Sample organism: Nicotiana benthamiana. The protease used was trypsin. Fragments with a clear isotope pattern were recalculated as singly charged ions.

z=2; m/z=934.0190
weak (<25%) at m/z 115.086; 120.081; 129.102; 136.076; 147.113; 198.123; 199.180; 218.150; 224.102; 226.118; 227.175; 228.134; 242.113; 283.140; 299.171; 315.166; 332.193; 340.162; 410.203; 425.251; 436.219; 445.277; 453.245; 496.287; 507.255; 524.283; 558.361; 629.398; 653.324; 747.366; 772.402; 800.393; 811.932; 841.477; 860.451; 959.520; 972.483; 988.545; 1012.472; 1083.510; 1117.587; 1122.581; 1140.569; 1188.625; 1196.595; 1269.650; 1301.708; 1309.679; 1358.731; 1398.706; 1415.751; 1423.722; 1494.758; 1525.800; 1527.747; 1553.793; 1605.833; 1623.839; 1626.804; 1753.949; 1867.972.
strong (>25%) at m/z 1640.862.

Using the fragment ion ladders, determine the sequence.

Given a precursor m/z of 934.0190 and a charge of 2+, the neutral mass equals 1866.023 Da.

y-ion ladder, read starting at the C-terminus, from H2O plus a proton (19.018):
y1 147.113: +128.095 = K
y2 218.150: +71.037 = A
y3 332.193: +114.043 = N
y4 445.277: +113.084 = L/I
y5 558.361: +113.084 = L/I
y6 629.398: +71.037 = A
y8 841.477: +212.079 = tentatively D + P, order unknown
y9 988.545: +147.068 = F
y10 1117.587: +129.042 = E
y11 1188.625: +71.038 = A
y12 1301.708: +113.083 = L/I
y13 1358.731: +57.023 = G
y14 1415.751: +57.020 = G
y16 1640.862: +225.111 = tentatively P + Q, order unknown
y17 1753.949: +113.087 = L/I
Spacing between the final y ion and MH+: 113.08 = L/I

b ladder from the N-terminus, baseline proton = 1.007:
b2 227.175: +226.168 = perhaps L/I + L/I
b? 1309.679: +1082.504 = a gap (residues unknown)

These singly charged ions give only part of the sequence: LL(225.111 Da)GGLAEF(212.079 Da)ALLNAK. I and L are not distinguished.

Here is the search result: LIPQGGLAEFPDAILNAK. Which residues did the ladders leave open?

225.111 Da is PQ, whose residues add up to 225.111.
212.079 Da is PD, whose residues add up to 212.080.
The whole peptide comes to 1866.025 Da, against 1866.023 measured.

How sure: 0.99
Interpreted peaks: 147.113 y1 +K, 218.150 y2 +A, 332.193 y3 +N, 445.277 y4 +L, 558.361 y5 +I, 629.398 y6 +A, 841.477 y8 +PD, 988.545 y9 +F, 1117.587 y10 +E, 1188.625 y11 +A, 1301.708 y12 +L, 1358.731 y13 +G, 1415.751 y14 +G, 772.402 y15^2+ +Q, 1640.862 y16 +P, 1753.949 y17 +I, 227.175 b2 +LI, 1309.679 b13, 129.102 y1-H2O, 315.166 y3-NH3, 1525.800 y15-H2O, 1623.839 y16-NH3, 811.932 y16-H2O^2+, 199.180 a2, 198.123 internal PQ-CO, 226.118 internal PQ, 228.134 internal LN, 283.140 internal PQG, 299.171 internal LNA, 340.162 internal PQGG, 453.245 internal PQGGL, 524.283 internal PQGGLA, 120.081 Imm-F